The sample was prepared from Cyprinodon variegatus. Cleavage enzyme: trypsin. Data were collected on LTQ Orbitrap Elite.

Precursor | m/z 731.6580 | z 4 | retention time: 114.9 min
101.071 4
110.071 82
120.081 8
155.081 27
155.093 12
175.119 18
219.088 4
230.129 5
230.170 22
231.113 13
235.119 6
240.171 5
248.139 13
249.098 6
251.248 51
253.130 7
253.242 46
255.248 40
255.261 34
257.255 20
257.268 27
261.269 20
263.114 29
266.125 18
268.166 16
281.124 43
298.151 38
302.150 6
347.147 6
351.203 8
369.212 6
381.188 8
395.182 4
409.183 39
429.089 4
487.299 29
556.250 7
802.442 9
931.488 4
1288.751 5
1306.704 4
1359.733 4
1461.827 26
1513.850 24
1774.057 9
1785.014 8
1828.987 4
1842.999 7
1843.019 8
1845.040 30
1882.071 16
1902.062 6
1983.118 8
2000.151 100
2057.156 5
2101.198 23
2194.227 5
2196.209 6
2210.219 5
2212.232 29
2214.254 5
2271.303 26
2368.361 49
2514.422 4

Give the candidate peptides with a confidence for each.
[+42.0106]-THQFPGLTPEQK[+229.1629]K[+229.1629]ELSDIAQR (confident)

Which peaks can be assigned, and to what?
imm Q 101.071
imm H 110.071
imm F 120.081
internal PG 155.081
y1 175.119
intact tag 230.170
a2 253.130
b2-H2O 263.114
internal HQ 266.125
internal PGL 268.166
b2 281.124
internal FPG 302.150
internal PGLT 369.212
a3 381.188
b3 409.183
y4 487.299
b4 556.250
y7 802.442
y8 931.488
y9 1288.751
y11 1774.057
y13-NH3 1983.118
y13 2000.151
y14 2101.198
y16 2271.303
y17 2368.361

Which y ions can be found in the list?
y1, y4, y7, y8, y9, y11, y13, y14, y16 and y17.

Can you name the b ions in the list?
b2, b3 and b4.

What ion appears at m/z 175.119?
m/z 175.119 is identified as y1, representing the last residue (R), charge 1+.

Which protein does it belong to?
Fructose-bisphosphate aldolase (A0A3Q2EIU3), residues 2 to 22 (other genes whose proteins hold it: 1).